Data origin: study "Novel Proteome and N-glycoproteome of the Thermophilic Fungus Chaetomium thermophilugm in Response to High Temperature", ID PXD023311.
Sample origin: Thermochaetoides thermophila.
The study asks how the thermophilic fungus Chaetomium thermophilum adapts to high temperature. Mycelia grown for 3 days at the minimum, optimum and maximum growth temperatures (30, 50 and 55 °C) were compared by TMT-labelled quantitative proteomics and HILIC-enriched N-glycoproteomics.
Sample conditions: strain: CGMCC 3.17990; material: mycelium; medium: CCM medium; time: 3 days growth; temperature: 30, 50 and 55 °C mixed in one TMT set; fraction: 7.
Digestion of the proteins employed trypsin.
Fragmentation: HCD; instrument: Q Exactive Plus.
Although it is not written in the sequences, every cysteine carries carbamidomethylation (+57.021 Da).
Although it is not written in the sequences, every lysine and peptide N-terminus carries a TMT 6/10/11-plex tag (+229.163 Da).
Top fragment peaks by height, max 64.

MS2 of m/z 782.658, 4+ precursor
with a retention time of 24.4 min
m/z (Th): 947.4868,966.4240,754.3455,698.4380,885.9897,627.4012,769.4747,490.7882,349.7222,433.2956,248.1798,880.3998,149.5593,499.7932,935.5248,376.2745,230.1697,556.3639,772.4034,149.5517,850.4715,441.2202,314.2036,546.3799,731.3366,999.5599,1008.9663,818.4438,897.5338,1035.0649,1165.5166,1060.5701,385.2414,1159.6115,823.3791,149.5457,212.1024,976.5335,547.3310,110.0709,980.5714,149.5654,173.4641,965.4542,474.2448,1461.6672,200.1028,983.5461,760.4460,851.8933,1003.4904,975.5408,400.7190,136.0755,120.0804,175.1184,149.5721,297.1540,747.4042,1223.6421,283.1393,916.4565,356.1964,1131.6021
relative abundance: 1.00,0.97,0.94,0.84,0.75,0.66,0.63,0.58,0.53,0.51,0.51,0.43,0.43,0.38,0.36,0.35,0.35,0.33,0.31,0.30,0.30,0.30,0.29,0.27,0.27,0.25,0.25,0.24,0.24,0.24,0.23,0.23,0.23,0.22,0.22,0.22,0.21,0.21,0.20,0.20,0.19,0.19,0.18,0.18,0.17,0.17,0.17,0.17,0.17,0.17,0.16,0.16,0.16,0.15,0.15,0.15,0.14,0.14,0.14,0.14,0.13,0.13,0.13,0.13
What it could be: {"AAAIAAAQTLSGIGGPSPAQAQPDPTDHER": "90%"}
Mods: only the fixed ones | Monoisotopic mass: 3126.5897 Da | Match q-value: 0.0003 | Protein match: Trafficking protein particle complex subunit 12 (CTHT_0035990, G0S734) | Observed mass: 3126.603 Da | Order not shown by the fragments: A1-I4, T9-L10, G12-I13, P16-S17, P18-Q20, A21-Q22, P23-D24, P25-D27, H28-E29
Assignments:
y1	175.1184
y3	441.2202
y6	754.3455
y8	966.4240
y10	1165.5166
y13	1461.6672
y13^2	731.3366
y15^2	823.3791
y16^2	851.8933
y17^2	880.3998
y19^2	965.4542
y20^2	1008.9663
b4	556.3639
b5	627.4012
b6	698.4380
b7	769.4747
b8	897.5338
b9-18	980.5714
internal GGP	212.1024
internal PAQ	297.1540
imm. H	110.0709
intact tag	230.1697